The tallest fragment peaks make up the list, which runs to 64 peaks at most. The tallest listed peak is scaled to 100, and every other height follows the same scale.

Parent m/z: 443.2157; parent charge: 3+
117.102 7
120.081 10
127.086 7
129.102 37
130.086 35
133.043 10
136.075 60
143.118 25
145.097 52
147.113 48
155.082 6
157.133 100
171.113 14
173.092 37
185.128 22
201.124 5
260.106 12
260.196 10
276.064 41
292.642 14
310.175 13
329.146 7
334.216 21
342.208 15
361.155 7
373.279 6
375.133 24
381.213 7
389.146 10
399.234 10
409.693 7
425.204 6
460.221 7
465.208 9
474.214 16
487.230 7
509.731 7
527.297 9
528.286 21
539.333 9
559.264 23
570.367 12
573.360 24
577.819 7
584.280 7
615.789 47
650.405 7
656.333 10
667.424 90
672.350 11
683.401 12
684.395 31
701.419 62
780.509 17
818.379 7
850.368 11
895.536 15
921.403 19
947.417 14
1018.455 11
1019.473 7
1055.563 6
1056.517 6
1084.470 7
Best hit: PGSRADFSEAYK, probability 99%
Chemical formula: C58H86N16O20
Theoretical neutral mass: 1326.6204 Da
Bond coverage: 7 of 11
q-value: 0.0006
Source protein: 2',3'-cyclic-nucleotide 3'-phosphodiesterase (Cnp, P16330)
Cleavage: one end was not made by the enzyme
Residues whose order the peaks leave open: S3-D6, F7-S8
Fragment matches: {"120.081": "immonium F", "127.086": "a2", "129.102": "y1-18", "130.086": "y1-17", "136.075": "immonium Y", "147.113": "y1", "155.082": "b2", "292.642": "b6^2", "310.175": "y2", "381.213": "y3", "409.693": "b8^2", "465.208": "b9-18^2", "474.214": "b9^2", "509.731": "b10^2", "584.280": "b6", "615.789": "y11^2", "818.379": "b8", "947.417": "b9", "1018.455": "b10"}

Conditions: Species listed for the study: Homo sapiens and Mus musculus. The sample: strain: C57BL/6; material: cerebellum; genotype: wild type; extract: whole tissue lysate (8 M urea); method: Orbitrap Exploris 480. Protein cleavage by trypsin. Fragmented by HCD.